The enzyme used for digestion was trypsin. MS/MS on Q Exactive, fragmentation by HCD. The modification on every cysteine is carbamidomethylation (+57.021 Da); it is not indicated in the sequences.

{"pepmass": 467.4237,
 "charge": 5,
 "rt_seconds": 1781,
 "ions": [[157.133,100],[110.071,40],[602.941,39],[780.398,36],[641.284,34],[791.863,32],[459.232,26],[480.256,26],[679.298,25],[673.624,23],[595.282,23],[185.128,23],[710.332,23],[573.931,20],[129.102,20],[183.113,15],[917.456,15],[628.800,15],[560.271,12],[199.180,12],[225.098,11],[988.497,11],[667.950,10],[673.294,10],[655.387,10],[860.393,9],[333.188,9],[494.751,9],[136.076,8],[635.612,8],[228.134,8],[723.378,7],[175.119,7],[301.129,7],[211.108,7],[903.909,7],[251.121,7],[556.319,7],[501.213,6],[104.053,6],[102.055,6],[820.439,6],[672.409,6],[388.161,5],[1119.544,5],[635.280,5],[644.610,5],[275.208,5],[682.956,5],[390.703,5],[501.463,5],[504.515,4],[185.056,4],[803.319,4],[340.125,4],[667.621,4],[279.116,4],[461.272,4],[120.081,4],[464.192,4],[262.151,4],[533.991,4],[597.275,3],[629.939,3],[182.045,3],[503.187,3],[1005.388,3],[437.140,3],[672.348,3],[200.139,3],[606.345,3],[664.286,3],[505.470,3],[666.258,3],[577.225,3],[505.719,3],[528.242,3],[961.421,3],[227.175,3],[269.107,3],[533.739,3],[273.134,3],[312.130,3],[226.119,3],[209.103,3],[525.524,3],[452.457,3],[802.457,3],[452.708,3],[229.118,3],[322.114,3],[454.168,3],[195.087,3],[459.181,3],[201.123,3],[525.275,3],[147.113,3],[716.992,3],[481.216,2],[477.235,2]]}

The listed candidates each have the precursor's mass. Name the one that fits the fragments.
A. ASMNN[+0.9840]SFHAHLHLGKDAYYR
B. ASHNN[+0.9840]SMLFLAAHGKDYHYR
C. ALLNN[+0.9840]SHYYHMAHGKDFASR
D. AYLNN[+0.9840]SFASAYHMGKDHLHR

C

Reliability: 85%
Runners-up: ALLN[+0.9840]NSHYYHMAHGKDFASR (confidence 15%)
Peak labels (first sequence): 157.133 a2+, 110.071 imm. H, 602.941 y15+++, 780.398 y7+, 641.284 y16+++, 791.863 y13++, 459.232 y8++, 480.256 y4+, 679.298 y17+++, 595.282 y5+, 185.128 b2+, 710.332 y12++, 573.931 y14+++, 917.456 y8+, 628.800 y11++, 560.271 y10++, 199.180 int. LL-CO, 225.098 int. SH, 988.497 y9+, 860.393 y14++, 333.188 y3+, 494.751 y9++, 136.076 imm. Y, 228.134 int. LN, 723.378 y6+, 175.119 y1+, 301.129 int. HY, 903.909 y15++, 104.053 imm. M, 388.161 int. SHY, 1119.544 y10+, 390.703 y7++, 340.125 int. N[+0.9840]SH, 120.081 imm. F, 464.192 int. HYY, 262.151 y2+, 503.187 int. N[+0.9840]SHY, 200.139 int. LN-CO, 528.242 y13+++, 961.421 y16++, 227.175 int. LL, 269.107 int. HM, 273.134 int. HY-CO, 209.103 int. AH, 322.114 int. N[+0.9840]SH-H2O, 454.168 int. NN[+0.9840]SH, 195.087 int. HG, 716.992 y18+++